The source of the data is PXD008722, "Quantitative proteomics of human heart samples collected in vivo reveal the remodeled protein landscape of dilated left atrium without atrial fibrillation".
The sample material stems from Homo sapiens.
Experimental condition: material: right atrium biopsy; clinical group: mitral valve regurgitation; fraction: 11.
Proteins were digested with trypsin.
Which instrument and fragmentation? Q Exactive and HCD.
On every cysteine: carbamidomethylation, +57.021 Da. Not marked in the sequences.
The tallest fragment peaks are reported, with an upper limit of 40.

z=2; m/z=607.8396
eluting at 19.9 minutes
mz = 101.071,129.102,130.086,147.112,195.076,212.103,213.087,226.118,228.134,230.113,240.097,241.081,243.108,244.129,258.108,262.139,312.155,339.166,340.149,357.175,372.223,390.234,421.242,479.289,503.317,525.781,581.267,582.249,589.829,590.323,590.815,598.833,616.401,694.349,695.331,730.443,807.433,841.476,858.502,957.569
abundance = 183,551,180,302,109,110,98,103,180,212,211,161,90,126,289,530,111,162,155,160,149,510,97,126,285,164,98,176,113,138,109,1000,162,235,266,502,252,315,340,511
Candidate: QEVQNLIKDK
Confidence: very high
Modified residues: none
Chemical formula: C52H91N15O18
Monoisotopic mass: 1213.6667 Da
Precursor error: -1.6 ppm
Backbone bonds with an ion: 8 of 9
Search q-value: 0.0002
Organism: Homo sapiens
Measured neutral mass: 1213.665 Da
Residues the ladder does not order: Q1-E2
Annotation: 101.071 a1; 129.102 y1-H2O; 130.086 y1-NH3; 147.112 y1; 228.134 int(VQ); 230.113 a2; 240.097 b2-H2O; 241.081 b2-NH3; 243.108 int(QN); 244.129 y2-H2O; 258.108 b2; 262.139 y2; 339.166 b3-H2O; 340.149 b3-NH3; 357.175 b3; 372.223 y3-H2O; 390.234 y3; 421.242 y7-NH3^2; 479.289 y8^2; 503.317 y4; 525.781 b9-H2O^2; 581.267 b5-H2O; 582.249 b5-NH3; 598.833 parent-H2O^2; 616.401 y5; 694.349 b6-H2O; 695.331 b6-NH3; 730.443 y6; 807.433 b7-H2O; 841.476 y7-NH3; 858.502 y7; 957.569 y8